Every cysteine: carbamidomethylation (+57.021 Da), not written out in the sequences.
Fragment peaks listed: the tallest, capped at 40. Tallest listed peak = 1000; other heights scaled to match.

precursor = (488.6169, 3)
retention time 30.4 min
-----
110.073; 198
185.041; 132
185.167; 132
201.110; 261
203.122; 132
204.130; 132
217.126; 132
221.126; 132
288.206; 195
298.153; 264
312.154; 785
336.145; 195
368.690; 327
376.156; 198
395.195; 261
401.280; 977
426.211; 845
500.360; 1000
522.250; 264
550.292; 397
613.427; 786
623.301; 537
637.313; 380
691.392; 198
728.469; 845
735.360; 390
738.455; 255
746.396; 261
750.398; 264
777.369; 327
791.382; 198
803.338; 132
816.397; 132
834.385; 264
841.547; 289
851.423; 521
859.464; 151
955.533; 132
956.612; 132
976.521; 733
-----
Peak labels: immonium H 110.07, y2+ 288.21, b5++ 312.15, b6++ 368.69, y3+ 401.28, b7++ 426.21, y4+ 500.36, internal RHNN 522.25, b5+ 623.30, y6+ 728.47, b7-NH3+ 834.39, y7+ 841.55, b7+ 851.42
Matches:
1. TRHNNLDLVIIR: confident
Modifications: none | Calculated monoisotopic mass: 1462.8368 Da | Cleavages seen: 6 of 11 | Precursor neutral mass: 1462.829 Da | Order not fixed by the main ion series: T1-N5, I11-R12

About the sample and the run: The digesting enzyme was trypsin.